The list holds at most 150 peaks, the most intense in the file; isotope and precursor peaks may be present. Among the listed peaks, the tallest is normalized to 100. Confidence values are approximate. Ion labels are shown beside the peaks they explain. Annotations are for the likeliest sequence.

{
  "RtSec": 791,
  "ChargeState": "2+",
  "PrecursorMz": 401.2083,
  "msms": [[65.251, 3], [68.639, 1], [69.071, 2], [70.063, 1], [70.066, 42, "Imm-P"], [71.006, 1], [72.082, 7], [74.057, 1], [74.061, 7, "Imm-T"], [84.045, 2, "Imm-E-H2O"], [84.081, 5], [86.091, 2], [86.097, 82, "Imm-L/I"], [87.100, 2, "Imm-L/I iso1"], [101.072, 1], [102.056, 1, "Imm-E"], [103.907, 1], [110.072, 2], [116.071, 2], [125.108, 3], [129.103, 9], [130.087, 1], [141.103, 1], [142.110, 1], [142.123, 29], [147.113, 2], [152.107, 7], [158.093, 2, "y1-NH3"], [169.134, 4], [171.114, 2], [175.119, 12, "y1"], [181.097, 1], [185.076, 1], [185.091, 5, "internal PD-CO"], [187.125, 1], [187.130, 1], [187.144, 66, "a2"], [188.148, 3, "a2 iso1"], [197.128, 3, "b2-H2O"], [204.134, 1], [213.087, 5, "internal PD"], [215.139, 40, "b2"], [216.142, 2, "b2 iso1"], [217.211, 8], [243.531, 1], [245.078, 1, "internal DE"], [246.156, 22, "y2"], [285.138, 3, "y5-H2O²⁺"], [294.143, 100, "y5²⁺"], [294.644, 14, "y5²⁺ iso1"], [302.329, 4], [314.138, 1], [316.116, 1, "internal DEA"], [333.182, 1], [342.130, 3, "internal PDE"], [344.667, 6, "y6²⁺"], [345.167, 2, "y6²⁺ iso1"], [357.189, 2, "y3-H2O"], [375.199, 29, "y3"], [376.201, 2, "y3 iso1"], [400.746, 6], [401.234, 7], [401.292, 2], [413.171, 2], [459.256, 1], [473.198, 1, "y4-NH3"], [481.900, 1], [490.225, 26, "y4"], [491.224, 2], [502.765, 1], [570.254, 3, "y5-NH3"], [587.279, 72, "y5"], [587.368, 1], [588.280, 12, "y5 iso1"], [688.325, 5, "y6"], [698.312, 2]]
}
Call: ITPDEAR (very strong)
Modifications: none | Elemental formula: C33H56N10O13 | Theoretical neutral mass: 800.4028 Da | Precursor mass error: -1.0 ppm | Explained intensity: 81% | Bond coverage: 6 of 6 | Protein match: LSU ribosomal protein L5P/L11 (QR46_1042, A0A132NXX4) | Residues: 154-160 | Protein's organism: Giardia duodenalis | Observed mass: 800.402 Da

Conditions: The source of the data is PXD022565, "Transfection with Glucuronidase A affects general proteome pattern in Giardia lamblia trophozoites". Material from Giardia duodenalis assemblage B was analysed. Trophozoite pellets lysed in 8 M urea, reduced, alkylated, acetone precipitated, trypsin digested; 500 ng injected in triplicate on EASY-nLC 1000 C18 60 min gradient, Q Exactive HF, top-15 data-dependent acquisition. Conditions of this sample: strain: WBC6; material: trophozoites; genotype: wild type (untransfected); medium: modified TYI-S-33. Cleavage enzyme: trypsin. Recorded with HCD fragmentation (instrument: Q Exactive HF).